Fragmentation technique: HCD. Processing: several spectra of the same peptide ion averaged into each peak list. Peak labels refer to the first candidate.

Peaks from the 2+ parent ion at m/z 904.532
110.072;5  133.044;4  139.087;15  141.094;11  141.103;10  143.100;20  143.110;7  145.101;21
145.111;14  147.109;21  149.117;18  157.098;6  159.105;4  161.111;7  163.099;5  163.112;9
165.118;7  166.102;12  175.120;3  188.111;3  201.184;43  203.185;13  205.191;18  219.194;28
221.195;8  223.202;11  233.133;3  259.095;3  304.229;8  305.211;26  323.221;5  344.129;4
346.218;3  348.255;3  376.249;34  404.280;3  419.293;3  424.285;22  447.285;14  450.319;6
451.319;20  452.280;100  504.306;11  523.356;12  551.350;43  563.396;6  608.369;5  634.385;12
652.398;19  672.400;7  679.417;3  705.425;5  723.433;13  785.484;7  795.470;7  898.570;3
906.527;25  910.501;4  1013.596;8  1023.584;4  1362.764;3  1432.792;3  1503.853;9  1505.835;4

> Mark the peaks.
133.044 is imm. C(cam), 305.211 is intact tag, 348.255 is a1, 376.249 is b1, 419.293 is a2, 447.285 is b2, 451.319 is y1, 504.306 is b3, 672.400 is b5, 785.484 is b6, 795.470 is y4, 898.570 is b7, 910.501 is y5, 1013.596 is b8, 1023.584 is y6

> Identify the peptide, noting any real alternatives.
(itraq8)-AAGPALLDAC(cam)LK(itraq8) (high)

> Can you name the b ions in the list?
b1, b2, b3, b5, b6, b7 and b8.

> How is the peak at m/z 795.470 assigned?
Ion y4 is the peak at m/z 795.470: the last 4 residues (ACLK), charge 1+.

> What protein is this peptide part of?
O-acetyl-ADP-ribose deacetylase (ymdB, P0A8D6), residues 41 to 52.